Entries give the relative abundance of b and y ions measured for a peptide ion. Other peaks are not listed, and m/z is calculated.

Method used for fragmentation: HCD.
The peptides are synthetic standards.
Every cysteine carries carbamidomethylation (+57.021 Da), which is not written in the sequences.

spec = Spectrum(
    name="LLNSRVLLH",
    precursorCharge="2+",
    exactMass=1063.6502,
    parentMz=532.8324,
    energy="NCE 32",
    peak_mz=np.array([156.077,227.175,269.161,292.679,342.214,382.245,398.756,419.748,476.290,584.352,637.414,683.420,724.446,796.504,838.489,909.588,951.573]),
    i=np.array([999,70,122,12,29,18,10,44,119,51,17,114,66,286,380,627,93]),
    ion=["y_1","b_2","y_2","b_5(2+)","b_6(2+)","y_3","b_7(2+)","y_7(2+)","y_8(2+)","b_5","y_5","b_6","y_6","b_7","y_7","b_8","y_8"]
)

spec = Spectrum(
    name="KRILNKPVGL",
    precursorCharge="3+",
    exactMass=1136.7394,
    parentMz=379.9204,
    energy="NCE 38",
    peak_mz=np.array([132.102,189.123,199.647,285.203,288.192,377.258,385.245,398.287,425.785,511.371,513.340,625.414,753.509]),
    i=np.array([982,381,34,152,47,75,271,62,83,175,67,999,429]),
    ion=["y_1","y_2","b_3(2+)","b_2","y_3","b_6(2+)","y_4","b_3","b_7(2+)","b_4","y_5","b_5","b_6"]
)

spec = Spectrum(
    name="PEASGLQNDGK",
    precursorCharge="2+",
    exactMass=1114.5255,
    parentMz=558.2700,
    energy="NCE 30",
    peak_mz=np.array([147.113,204.134,227.103,298.140,319.161,385.172,409.704,433.204,555.277,561.263,674.347,731.368,818.400,889.437,912.406,1018.480]),
    i=np.array([116,234,714,246,77,83,63,106,71,116,67,267,480,999,99,433]),
    ion=["y_1","y_2","b_2","b_3","y_3","b_4","y_8(2+)","y_4","b_6","y_5","y_6","y_7","y_8","y_9","b_9","y_10"]
)

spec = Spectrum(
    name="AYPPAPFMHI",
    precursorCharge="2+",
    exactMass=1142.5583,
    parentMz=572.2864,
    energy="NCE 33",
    peak_mz=np.array([132.102,235.108,269.161,322.665,332.160,400.201,406.710,455.236,547.270,644.323,715.360,812.412,909.465]),
    i=np.array([87,84,229,80,11,65,258,999,22,482,169,472,299]),
    ion=["y_1","b_2","y_2","y_5(2+)","b_3","y_3","y_7(2+)","y_8(2+)","y_4","y_5","y_6","y_7","y_8"]
)

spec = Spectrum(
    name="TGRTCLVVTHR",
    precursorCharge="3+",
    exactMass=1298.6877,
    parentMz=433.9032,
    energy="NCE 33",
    peak_mz=np.array([156.593,158.092,159.076,175.119,207.116,256.651,288.632,306.185,312.178,315.178,345.174,394.708,413.226,416.225,512.294,571.317,576.256,599.827,611.362,689.340,724.446,788.408,887.477]),
    i=np.array([26,18,8,264,47,60,109,15,128,30,102,10,590,27,999,13,412,79,298,501,29,221,17]),
    ion=["y_2(2+)","b_3(2+)","b_2","y_1","y_3(2+)","y_4(2+)","b_5(2+)","y_5(2+)","y_2","b_3","b_6(2+)","b_7(2+)","y_3","b_4","y_4","y_9(2+)","b_5","y_10(2+)","y_5","b_6","y_6","b_7","b_8"]
)